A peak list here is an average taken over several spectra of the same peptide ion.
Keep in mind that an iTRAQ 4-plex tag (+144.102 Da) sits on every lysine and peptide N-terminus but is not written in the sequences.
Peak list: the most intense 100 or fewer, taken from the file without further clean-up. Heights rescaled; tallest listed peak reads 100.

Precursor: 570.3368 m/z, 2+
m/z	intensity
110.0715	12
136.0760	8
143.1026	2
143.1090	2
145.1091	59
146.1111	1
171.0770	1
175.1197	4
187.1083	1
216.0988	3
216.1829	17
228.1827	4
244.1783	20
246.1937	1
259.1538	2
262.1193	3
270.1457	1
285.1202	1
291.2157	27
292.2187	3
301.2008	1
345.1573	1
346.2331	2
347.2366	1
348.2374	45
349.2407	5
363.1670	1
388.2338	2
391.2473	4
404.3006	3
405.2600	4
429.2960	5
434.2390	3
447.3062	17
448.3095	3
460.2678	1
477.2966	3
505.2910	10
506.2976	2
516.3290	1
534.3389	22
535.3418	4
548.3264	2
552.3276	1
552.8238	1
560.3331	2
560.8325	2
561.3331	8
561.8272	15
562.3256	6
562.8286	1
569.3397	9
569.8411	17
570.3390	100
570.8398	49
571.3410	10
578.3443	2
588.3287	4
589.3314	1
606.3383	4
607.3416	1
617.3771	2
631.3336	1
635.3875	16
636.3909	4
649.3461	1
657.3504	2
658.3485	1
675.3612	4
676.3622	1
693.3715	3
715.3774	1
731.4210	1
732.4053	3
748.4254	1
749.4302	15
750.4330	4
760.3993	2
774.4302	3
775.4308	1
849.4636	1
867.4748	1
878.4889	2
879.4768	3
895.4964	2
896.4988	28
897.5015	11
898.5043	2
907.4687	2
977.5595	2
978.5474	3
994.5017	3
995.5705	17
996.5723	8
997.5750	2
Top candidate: VFNTSVGK
Match confidence: almost certain, 99%
PTMs: only the fixed ones
Formula: C46[13C]6H86N12[15N]2O14
Calculated mass: 1138.6590 Da
Bond coverage: 7 of 7
Assignments: 291.2157 is y1, 348.2374 is y2, 447.3062 is y3, 534.3389 is y4, 635.3875 is y5, 749.4302 is y6, 896.4988 is y7, 244.1783 is b1, 391.2473 is b2, 505.2910 is b3, 606.3383 is b4, 693.3715 is b5, 849.4636 is b7, 429.2960 is y3-H2O, 516.3290 is y4-H2O, 617.3771 is y5-H2O, 731.4210 is y6-H2O, 732.4053 is y6-NH3, 878.4889 is y7-H2O, 879.4768 is y7-NH3, 588.3287 is b4-H2O, 675.3612 is b5-H2O, 774.4302 is b6-H2O, 216.1829 is a1, 477.2966 is a3, 578.3443 is a4, 561.3331 is precursor-H2O^2+, 561.8272 is precursor-NH3^2+, 570.3390 is precursor^2+, 187.1083 is int(SV), 216.0988 is int(NT), 262.1193 is int(FN), 345.1573 is int(FNT-H2O), 363.1670 is int(FNT), 145.1091 is intact tag, 146.1111 is intact tag isotope, 292.2187 is y1 isotope, 349.2407 is y2 isotope, 448.3095 is y3 isotope, 506.2976 is b3 isotope, 535.3418 is y4 isotope, 562.3256 is precursor-NH3^2+ isotope, 562.8286 is precursor-NH3^2+ 2nd isotope, 570.8398 is precursor^2+ isotope, 571.3410 is precursor^2+ 2nd isotope, 589.3314 is b4-H2O isotope, 607.3416 is b4 isotope, 636.3909 is y5 isotope, 676.3622 is b5-H2O isotope, 750.4330 is y6 isotope, 775.4308 is b6-H2O isotope, 897.5015 is y7 isotope, 898.5043 is y7 2nd isotope

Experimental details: The sample was obtained from Plasmodium falciparum. Ions fragmented via HCD.